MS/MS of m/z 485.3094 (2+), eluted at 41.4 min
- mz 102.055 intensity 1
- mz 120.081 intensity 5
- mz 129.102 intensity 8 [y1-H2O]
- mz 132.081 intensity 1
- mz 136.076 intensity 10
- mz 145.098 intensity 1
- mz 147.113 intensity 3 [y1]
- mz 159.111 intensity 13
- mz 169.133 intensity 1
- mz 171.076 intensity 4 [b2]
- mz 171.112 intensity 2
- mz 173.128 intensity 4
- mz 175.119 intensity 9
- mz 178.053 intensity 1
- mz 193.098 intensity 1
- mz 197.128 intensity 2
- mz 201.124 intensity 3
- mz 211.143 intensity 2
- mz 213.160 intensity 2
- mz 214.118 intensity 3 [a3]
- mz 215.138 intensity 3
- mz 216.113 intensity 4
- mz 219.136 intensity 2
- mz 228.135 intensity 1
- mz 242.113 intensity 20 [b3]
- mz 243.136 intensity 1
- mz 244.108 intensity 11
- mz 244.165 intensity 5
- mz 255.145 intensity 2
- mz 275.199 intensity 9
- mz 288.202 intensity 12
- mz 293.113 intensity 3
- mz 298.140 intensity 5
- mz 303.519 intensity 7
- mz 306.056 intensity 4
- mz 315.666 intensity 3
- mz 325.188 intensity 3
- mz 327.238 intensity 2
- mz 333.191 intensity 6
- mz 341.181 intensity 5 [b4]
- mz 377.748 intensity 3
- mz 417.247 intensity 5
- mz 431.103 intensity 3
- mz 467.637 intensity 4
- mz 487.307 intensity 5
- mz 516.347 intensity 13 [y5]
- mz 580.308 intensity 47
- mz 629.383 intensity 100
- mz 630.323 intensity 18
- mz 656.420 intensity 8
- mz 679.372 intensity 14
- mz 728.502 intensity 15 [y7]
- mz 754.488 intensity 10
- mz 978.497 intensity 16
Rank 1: (fo)-AAAVLGAIKK
Confidence in the match: 40%
Other candidates: -
Observed mass: 968.604 Da

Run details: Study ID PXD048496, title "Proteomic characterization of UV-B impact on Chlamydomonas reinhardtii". The sample was sourced from Chlamydomonas reinhardtii. Conditions of this sample: material: cells, membrane-enriched pellet; treatment: control (UV-B blocked); time: 16 h; medium: High Salt Medium. Proteins were cut into peptides with trypsin. What were the spectra measured on? Q Exactive HF.